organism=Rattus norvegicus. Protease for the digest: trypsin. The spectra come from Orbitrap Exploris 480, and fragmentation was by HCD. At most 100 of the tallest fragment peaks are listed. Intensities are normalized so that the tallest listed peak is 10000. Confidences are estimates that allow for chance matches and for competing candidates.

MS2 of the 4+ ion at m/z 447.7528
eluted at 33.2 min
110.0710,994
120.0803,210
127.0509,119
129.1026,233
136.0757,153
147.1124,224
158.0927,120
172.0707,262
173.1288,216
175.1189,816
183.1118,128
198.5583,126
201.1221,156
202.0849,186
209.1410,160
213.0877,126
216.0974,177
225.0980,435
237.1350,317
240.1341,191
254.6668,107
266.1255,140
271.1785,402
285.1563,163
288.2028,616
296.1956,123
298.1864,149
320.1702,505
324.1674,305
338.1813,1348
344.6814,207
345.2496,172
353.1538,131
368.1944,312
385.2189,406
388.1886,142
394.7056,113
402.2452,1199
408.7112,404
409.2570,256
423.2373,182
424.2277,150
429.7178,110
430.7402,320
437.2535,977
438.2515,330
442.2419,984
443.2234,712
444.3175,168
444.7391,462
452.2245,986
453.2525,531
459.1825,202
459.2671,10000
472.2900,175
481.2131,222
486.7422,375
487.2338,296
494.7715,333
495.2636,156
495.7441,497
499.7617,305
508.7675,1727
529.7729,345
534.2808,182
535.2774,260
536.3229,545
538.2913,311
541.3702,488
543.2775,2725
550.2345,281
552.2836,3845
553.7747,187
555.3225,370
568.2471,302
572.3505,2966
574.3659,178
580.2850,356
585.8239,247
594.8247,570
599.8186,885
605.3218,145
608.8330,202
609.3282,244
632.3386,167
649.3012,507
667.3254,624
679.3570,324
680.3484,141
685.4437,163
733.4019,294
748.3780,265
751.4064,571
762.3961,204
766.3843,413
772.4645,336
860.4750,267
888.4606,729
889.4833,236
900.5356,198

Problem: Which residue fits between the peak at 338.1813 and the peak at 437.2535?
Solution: With a residue mass of 99.0684, valine (V) matches the gap of 99.0722.

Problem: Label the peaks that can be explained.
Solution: {"110.0710": "H immonium", "158.0927": "y_1-NH3", "172.0707": "int GN", "173.1288": "a_2", "175.1189": "y_1", "183.1118": "b_2-H2O", "201.1221": "b_2", "209.1410": "int HV-CO", "216.0974": "int SQ", "225.0980": "int SH", "237.1350": "int HV", "266.1255": "int QH", "271.1785": "y_2-NH3", "285.1563": "int LGN", "288.2028": "y_2", "320.1702": "b_3-H2O", "324.1674": "int SHV", "338.1813": "b_3", "353.1538": "int SQH", "385.2189": "y_3-NH3", "402.2452": "y_3", "409.2570": "a_4", "423.2373": "int SHVV", "437.2535": "b_4", "442.2419": "y_4-NH3", "444.7391": "b_8²⁺", "452.2245": "int VSQH", "459.2671": "y_4", "481.2131": "int SQHQ", "499.7617": "b_9-H2O²⁺", "508.7675": "b_9²⁺", "536.3229": "b_5", "543.2775": "b_10-H2O²⁺", "552.2836": "b_10²⁺", "555.3225": "y_5-NH3", "572.3505": "y_5", "599.8186": "b_11-H2O²⁺", "608.8330": "b_11²⁺", "685.4437": "y_6", "733.4019": "b_7-H2O", "751.4064": "b_7", "772.4645": "y_7", "860.4750": "a_8", "888.4606": "b_8", "900.5356": "y_8"}

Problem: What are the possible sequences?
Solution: LSHVVSQHQSLLGNIR
Conf.: 99%

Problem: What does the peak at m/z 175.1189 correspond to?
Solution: The identity of the m/z 175.1189 peak is y_1: the last residue (R), charge 1+.

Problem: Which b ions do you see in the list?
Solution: b2, b3, b4, b5, b7, b8, b9, b10 and b11.

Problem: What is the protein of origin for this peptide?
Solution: ATP synthase F(1) complex subunit alpha, mitochondrial (Atp5f1a, P15999), residues 512 to 527 (not unique: other genes encoding it, 1).

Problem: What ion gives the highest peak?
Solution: m/z 459.2671: y_4, the last 4 residues (GNIR), charge 1+.